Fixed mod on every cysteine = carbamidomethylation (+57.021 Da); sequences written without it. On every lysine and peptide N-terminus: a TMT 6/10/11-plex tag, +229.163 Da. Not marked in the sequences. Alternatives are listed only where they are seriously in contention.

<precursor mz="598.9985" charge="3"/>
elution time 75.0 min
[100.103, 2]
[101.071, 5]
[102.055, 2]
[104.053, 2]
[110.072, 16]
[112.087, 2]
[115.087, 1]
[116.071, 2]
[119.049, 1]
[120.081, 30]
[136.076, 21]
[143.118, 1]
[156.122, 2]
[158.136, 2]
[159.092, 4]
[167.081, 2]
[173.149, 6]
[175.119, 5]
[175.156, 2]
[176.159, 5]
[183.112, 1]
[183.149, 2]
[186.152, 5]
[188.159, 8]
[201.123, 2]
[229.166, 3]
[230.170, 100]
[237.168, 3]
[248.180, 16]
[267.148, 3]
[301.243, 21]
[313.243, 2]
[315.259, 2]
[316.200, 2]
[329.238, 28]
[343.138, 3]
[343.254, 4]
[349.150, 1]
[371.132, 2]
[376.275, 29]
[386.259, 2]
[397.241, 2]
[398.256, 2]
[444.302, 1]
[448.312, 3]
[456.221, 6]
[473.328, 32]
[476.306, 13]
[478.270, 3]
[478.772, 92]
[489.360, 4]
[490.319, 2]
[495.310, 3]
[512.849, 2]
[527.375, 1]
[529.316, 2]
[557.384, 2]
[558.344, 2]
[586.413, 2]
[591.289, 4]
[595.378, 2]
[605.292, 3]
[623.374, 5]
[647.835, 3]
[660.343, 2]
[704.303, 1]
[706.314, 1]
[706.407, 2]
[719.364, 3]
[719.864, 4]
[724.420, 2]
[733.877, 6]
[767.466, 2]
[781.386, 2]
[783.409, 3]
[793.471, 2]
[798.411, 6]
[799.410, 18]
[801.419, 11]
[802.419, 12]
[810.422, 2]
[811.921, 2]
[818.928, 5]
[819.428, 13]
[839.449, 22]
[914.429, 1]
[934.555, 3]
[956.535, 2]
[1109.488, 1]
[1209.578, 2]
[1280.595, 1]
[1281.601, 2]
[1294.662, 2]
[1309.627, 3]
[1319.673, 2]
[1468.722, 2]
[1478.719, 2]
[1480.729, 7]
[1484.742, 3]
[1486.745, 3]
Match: no peptide assigned
Neutral mass: 1793.974 Da

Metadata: Derived from Homo sapiens. Recorded for this sample: run type: fraction series; material: corneal stroma tissue (surgical lenticule); clinical group: myopia; tmt channels: low myopia (3 pools) and high myopia (3 pools); fraction: fraction 14. Digested with trypsin. Spectra were acquired by HCD fragmentation; the instrument was Q Exactive.